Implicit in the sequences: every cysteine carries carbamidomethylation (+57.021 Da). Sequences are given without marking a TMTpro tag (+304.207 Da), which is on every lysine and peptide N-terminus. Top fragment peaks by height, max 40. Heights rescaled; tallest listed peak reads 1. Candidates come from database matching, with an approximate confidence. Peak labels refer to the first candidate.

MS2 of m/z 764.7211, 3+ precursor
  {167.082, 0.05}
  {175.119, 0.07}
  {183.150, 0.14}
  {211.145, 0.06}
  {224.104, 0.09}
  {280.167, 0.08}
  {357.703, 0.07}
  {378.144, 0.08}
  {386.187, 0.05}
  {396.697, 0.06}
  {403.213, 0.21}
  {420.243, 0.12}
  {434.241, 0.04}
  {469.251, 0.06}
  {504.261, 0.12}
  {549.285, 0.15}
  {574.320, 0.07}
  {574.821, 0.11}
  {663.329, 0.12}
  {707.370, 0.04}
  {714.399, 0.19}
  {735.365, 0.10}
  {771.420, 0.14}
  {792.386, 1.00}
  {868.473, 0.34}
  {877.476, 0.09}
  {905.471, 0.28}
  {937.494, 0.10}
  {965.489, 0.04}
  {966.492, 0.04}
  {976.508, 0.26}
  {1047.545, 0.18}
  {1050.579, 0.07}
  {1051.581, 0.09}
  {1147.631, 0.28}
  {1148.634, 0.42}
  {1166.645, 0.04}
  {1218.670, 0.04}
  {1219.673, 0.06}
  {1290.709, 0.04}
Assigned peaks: 175.119 = y1; 403.213 = y3; 504.261 = y4; 714.399 = y6; 357.703 = y6++; 771.420 = y7; 868.473 = y8; 420.243 = b1; 549.285 = b2; 735.365 = b3; 792.386 = b4; 905.471 = b5; 976.508 = b6; 1047.545 = b7; 386.187 = y3-NH3; 937.494 = y9-H3PO4; 469.251 = y9-H3PO4++; 1050.579 = y10-H3PO4; 1147.631 = y11-H3PO4; 574.320 = y11-H3PO4++; 1218.670 = y12-H3PO4; 707.370 = a3; 877.476 = a5; 183.150 = internal PI-CO; 211.145 = internal PI; 378.144 = internal PIS(ph); 1219.673 = y12-H3PO4 13C
Likeliest peptide: DEWGLAAPIS(ph)PGPLTPMR
Estimated probability: 0.99
Mods: phosphorylation on S10
Chemical formula: C94[13C]7H160N23[15N]2O31PS
Monoisotopic mass: 2291.1346 Da
Backbone bonds with an ion: 13 of 17
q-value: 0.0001
Source protein: Microtubule-associated protein 2 (Map2, P20357)
Taxon: Mus musculus
Observed mass: 2291.141 Da
Residues whose order the peaks leave open: P8-S10, P13-L14, P16-M17

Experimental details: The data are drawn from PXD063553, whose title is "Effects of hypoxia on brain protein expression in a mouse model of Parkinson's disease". This sample is of Mus musculus origin. Substantia nigra lysed in urea/SDS EPPS buffer, reduced, alkylated, SP3 cleanup, Lys-C/trypsin digestion, TMTpro labelling and pooling; Fe-NTA phosphopeptide enrichment, flow-through for total proteome with basic reversed-phase fractionation; Orbitrap Fusion Lumos/Eclipse LC-MS/MS. Sample details: strain: C57BL/6J; material: substantia nigra; extract: phosphopeptide enrichment (Fe-NTA); method: TMTpro multiplex, Orbitrap LC-MS/MS; mixed conditions: alpha-synuclein monomer or preformed fibril injection, normoxia (21% oxygen) or hypoxia (11% oxygen). Protein cleavage by trypsin. Fragmented using HCD.